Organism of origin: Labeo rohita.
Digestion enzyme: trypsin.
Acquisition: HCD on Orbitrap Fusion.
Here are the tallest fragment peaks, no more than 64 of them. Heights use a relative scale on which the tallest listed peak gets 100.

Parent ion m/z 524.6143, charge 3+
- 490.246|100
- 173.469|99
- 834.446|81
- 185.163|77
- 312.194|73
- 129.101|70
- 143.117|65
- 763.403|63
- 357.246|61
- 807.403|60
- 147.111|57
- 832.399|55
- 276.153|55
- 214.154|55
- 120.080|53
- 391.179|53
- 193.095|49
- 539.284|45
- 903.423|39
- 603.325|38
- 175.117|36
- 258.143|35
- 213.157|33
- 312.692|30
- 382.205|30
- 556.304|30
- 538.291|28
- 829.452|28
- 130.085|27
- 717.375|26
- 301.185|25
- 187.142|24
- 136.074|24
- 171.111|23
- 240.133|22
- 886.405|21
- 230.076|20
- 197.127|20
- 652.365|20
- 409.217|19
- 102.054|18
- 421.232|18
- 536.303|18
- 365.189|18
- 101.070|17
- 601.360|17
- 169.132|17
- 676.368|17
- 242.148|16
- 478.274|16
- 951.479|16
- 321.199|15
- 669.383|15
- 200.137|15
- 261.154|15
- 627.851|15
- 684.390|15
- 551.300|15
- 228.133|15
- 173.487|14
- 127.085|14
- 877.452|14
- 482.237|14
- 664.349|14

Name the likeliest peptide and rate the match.
QIKDAIADNIVDEK
Estimated probability: 0.99

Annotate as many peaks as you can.
a1 (101.070); E immonium (102.054); y1-H2O (129.101); y1-NH3 (130.085); y1 (147.111); a2 (214.154); b2 (242.148); y2-H2O (258.143); y2 (276.153); y3 (391.179); y4 (490.246); b5-H2O (538.291); b5 (556.304); y5 (603.325); b6-NH3 (652.365); b6 (669.383); y6 (717.375); y7 (832.399); y8-NH3 (886.405); b9-H2O (951.479)

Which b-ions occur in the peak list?
b2, b5 and b6.

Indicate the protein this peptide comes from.
Villin-1 (ROHU_036546, A0A498N8P2), residues 877 to 890; number of other genes with the same peptide: 1.